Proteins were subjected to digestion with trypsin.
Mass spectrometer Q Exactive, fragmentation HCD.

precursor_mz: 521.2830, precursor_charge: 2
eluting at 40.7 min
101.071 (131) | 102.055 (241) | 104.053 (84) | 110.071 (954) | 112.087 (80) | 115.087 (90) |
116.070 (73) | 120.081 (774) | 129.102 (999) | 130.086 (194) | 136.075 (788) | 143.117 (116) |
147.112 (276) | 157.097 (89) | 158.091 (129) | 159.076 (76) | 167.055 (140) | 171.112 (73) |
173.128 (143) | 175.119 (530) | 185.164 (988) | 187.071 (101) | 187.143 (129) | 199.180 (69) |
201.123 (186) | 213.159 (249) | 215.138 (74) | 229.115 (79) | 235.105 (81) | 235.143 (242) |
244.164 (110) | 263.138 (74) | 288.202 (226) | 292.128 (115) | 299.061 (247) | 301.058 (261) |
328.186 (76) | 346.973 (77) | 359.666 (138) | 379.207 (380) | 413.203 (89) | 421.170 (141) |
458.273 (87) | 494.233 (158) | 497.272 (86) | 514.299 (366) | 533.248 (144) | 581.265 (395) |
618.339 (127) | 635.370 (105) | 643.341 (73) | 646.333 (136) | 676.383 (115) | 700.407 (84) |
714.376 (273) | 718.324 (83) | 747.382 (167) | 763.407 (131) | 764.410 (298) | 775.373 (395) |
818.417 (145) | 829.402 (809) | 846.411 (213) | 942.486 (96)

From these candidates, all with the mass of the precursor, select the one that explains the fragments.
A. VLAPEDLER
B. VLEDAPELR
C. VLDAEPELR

C fits best. Compare the matched b and y ions: 4 for A, 6 for B and 9 for C.

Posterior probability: 99%
Matched peaks: 102.06 is Imm-E | 112.09 is Imm-R-NH3 | 158.09 is y1-NH3 | 175.12 is y1 | 185.16 is a2 | 213.16 is b2 | 288.20 is y2 | 328.19 is b3 | 497.27 is y4-NH3 | 514.30 is y4 | 643.34 is y5 | 714.38 is y6 | 829.40 is y7 | 942.49 is y8